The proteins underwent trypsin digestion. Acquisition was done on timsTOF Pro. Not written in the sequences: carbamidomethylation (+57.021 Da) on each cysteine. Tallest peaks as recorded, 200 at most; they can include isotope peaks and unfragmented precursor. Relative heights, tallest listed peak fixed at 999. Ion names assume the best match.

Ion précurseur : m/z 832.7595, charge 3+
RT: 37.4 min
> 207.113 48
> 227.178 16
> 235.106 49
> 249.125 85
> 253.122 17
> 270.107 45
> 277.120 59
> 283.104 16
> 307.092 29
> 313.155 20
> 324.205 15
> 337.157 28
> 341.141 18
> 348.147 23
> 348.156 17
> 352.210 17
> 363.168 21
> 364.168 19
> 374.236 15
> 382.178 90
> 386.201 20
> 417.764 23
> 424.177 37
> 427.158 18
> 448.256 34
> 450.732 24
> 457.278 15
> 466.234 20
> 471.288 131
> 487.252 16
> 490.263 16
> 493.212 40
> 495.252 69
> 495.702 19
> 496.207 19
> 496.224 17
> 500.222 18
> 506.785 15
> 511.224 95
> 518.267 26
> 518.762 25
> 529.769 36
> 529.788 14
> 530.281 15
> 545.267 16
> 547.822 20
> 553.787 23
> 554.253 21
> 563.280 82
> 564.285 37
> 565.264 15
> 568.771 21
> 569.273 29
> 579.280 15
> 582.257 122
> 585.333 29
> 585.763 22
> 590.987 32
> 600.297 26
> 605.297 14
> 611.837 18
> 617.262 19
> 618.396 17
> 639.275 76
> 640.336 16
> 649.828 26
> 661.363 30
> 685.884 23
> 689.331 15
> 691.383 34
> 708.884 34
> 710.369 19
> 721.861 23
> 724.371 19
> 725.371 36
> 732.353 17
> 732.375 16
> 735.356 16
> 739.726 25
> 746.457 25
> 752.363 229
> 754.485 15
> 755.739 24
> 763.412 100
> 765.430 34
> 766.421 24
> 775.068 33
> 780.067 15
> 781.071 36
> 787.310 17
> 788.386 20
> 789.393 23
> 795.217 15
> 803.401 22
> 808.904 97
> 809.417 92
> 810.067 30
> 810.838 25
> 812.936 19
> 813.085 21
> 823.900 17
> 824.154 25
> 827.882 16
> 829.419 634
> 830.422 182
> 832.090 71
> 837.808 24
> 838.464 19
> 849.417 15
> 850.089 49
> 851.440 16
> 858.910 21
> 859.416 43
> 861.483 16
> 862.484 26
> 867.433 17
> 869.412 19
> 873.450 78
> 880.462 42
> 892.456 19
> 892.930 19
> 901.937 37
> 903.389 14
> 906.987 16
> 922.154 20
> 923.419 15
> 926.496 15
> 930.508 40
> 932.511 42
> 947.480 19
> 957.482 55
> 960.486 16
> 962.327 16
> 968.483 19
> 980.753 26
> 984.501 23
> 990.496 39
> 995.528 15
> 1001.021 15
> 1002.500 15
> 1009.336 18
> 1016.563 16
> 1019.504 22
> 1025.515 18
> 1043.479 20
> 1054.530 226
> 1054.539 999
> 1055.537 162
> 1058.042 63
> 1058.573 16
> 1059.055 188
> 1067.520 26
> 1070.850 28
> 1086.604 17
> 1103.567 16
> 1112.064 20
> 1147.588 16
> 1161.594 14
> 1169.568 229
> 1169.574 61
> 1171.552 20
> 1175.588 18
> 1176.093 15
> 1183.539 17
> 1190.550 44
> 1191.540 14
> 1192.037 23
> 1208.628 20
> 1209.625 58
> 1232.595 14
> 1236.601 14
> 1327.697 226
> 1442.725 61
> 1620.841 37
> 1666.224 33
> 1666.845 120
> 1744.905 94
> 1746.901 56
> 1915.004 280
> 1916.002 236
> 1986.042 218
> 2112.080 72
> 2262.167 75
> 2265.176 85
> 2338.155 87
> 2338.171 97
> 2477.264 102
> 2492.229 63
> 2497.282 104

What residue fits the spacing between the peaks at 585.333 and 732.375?
The gap amounts to 147.042; the matching residue is methionine (M) with oxidation at residue mass 147.035.

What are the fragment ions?
y3 at 374.236; y4 at 471.288; y5 at 585.333; y6 at 732.375; y7 at 829.419; y8 2+ at 450.732; y9 at 957.482; y10 at 1054.539; y11 at 1169.568; y16 2+ at 808.904; y17 at 1744.905; y19 at 1915.004; y20 at 1986.042; y21 2+ at 1058.042; y22 at 2262.167; b2 at 235.106; b3 at 382.178; b4 at 511.224; b5 at 582.257; b6 at 639.275; b7 at 752.363; b8 at 880.462; b13 at 1327.697; b14 at 1442.725; b14 2+ at 721.861; b23 2+ at 1175.588; y20-H2O 2+ at 984.501; b4-H2O at 493.212; b9-NH3 at 960.486; b18-H2O at 1746.901; a2 at 207.113; internal-DPG at 270.107; internal-FEA at 348.156; internal-PPPGV at 448.256; internal-PPPGVD at 563.280; internal-PPPGVD isotope at 564.285; y7 isotope at 830.422; y10 isotope at 1055.537; b23 2+ isotope at 1176.093; y19 isotope at 1916.002

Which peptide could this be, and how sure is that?
SFFEAGIKPPPGVDPGAPM(ox)NPNLK
Certainty: very strong